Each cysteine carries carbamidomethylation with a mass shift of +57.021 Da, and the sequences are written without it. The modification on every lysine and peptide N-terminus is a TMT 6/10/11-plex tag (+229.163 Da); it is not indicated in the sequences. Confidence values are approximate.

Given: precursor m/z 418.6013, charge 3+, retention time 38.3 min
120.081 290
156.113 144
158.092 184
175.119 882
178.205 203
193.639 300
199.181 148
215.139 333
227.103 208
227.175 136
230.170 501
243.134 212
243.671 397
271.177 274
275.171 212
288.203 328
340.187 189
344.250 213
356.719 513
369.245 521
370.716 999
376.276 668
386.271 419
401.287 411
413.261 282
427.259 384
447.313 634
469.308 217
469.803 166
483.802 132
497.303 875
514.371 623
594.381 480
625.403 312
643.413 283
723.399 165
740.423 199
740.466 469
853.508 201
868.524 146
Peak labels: y1 +R at 175.119, y2 +L at 288.203, y3 +I at 401.287, y4 +L at 514.371, y5 +E at 643.413, y6 +P at 740.466, y7 +Q at 868.524, b1 +R at 386.271, b1^2 at 193.639, b4 +QPE at 740.423, b4^2 at 370.716, b5 +L at 853.508, b5^2 at 427.259, b6^2 +I at 483.802, y1-NH3 at 158.092, y2-NH3 at 271.177, y5-H2O at 625.403, b2-NH3 at 497.303, b4-NH3 at 723.399, int LI-CO at 199.181, int EL-CO at 215.139, int PE at 227.103, int LI at 227.175, int EL at 243.134, int PEL at 340.187, intact tag at 230.170
Leading candidate: RQPELILR
Certainty: very high, 99%
Competing matches: none
Modified residues: only the fixed ones; Chemical formula: C53[13C]4H101N16[15N]O14; Calculated mass: 1252.7818 Da; Precursor error: +0.2 ppm; Share of listed intensity explained: 65%; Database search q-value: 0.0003; Protein match: Leukotriene-B4 omega-hydroxylase 3 (Cyp4f14, Q9EP75); Order taken from the database: none

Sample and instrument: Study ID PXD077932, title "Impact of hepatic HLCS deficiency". The specimen is from Mus musculus. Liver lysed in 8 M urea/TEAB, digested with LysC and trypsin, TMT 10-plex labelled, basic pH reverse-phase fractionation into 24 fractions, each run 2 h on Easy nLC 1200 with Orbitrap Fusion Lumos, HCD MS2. Peptides were produced with trypsin as the protease. Mass spectrometer: Orbitrap Fusion Lumos. Fragmentation method: HCD.